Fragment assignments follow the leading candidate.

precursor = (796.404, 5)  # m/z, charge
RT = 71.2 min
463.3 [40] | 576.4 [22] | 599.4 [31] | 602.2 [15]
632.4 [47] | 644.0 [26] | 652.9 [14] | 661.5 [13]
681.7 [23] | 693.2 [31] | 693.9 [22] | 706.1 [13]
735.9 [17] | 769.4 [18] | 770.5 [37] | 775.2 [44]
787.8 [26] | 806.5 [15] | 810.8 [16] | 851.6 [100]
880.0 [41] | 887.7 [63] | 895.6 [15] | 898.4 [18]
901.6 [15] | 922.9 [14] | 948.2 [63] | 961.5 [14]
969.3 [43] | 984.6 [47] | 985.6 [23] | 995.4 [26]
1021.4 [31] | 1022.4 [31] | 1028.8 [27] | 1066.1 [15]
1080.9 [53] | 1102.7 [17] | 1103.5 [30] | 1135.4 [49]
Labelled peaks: 463.3 [y2] | 576.4 [y3] | 599.4 [b14 3+] | 632.4 [b15 3+] | 706.1 [y9 2+] | 735.9 [b17 3+] | 770.5 [y10 2+] | 887.7 [y12 2+] | 895.6 [b6] | 898.4 [b14 2+] | 922.9 [y20 3+] | 948.2 [b15 2+] | 961.5 [y21 3+] | 995.4 [y6 or b23 3+] | 1021.4 [b16 2+] | 1028.8 [y23 3+] | 1103.5 [b17 2+]
Rank 1: (+229.16)-HNFGPITTDIREGQVFYYAEDYHQQYLSK(+229.16), 99%
Modified residues: a TMT 6/10/11-plex tag on the N-terminus and a TMT 6/10/11-plex tag on K29 | Molecular formula: C177[13C]8H267N43[15N]2O53 | Calculated monoisotopic mass: 3976.9790 Da | Explained intensity: 42% | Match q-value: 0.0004 | Source protein: Mitochondrial peptide methionine sulfoxide reductase (Msra, Q9D6Y7) | Protein positions: 184-212

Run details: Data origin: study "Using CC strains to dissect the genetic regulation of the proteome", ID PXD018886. The analysed material came from Mus musculus. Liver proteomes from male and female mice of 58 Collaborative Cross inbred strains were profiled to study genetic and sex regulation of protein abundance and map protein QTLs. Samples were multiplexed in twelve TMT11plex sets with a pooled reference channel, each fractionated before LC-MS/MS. Sample details: material: liver; strain: Collaborative Cross inbred strains (mixed); mixed: 10 Collaborative Cross mice of both sexes plus pooled reference channel. Enzymatic digestion was performed using trypsin. The fragmentation method was CID, and the measurements were made on Orbitrap Fusion Lumos. Fragment masses are of low resolution, good to about 0.5 m/z.